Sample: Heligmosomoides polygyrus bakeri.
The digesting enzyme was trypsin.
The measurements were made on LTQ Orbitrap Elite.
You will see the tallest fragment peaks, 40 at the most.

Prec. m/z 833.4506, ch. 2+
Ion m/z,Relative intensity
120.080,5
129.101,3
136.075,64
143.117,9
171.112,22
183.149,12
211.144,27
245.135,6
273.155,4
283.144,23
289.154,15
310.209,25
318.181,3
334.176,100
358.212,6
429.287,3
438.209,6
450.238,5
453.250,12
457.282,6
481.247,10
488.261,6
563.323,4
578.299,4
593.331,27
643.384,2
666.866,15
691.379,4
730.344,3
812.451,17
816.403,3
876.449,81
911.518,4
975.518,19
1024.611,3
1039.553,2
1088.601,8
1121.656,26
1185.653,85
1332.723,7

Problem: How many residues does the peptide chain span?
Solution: It has 15 residues.

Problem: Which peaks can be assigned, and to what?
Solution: immonium F (120.080) | y1-18 (129.101) | immonium Y (136.075) | a2 (143.117) | b2 (171.112) | PI-28 internal (183.149) | PI internal (211.144) | b3 (334.176) | FPI internal (358.212) | y4 (450.238) | a4 (453.250) | FPIV internal (457.282) | b4 (481.247) | y9^2 (488.261) | y5 (563.323) | b5 (578.299) | y11^2 (593.331) | y12^2 (666.866) | b6 (691.379) | y8-64 (812.451) | y8 (876.449) | y9-64 (911.518) | y9 (975.518) | y10 (1088.601) | y11-64 (1121.656) | y11 (1185.653) | y12 (1332.723)

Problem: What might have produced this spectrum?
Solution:
- AVYFPIVPSEIGM[+15.9949]VK | secure

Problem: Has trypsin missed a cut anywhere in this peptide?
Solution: Zero.

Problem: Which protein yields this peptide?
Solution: NTR domain-containing protein (HPBE_LOCUS16109, A0A183G3U2), residues 215 to 229.

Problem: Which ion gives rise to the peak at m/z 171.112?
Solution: It is b2 at m/z 171.112: the first 2 residues (AV), charge 1+.